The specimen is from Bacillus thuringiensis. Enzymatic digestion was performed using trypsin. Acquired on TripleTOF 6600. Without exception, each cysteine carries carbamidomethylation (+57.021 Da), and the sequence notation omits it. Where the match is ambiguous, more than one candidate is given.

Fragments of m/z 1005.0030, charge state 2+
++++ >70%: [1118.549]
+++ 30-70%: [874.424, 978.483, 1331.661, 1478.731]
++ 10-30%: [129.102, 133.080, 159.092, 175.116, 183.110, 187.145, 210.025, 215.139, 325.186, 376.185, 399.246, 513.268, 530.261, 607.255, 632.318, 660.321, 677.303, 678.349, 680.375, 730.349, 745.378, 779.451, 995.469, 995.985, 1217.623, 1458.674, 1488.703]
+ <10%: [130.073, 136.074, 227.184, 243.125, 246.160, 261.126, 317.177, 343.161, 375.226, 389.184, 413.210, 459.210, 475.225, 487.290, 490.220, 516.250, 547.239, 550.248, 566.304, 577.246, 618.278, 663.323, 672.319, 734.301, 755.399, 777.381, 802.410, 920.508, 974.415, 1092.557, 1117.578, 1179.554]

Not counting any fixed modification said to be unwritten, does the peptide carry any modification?
No, none.

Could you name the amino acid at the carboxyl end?
Arginine [R].

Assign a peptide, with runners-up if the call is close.
TITTNFNVLMEEEGLAAR (99%)

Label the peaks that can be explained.
mz,ion
175.116,y1
187.145,a2
215.139,b2
246.160,y2
487.290,y5
513.268,b5-H2O
678.349,b6
745.378,y7
874.424,y8
995.985,precursor-H2O++
1117.578,b10-H2O
1118.549,y10
1217.623,y11
1331.661,y12
1478.731,y13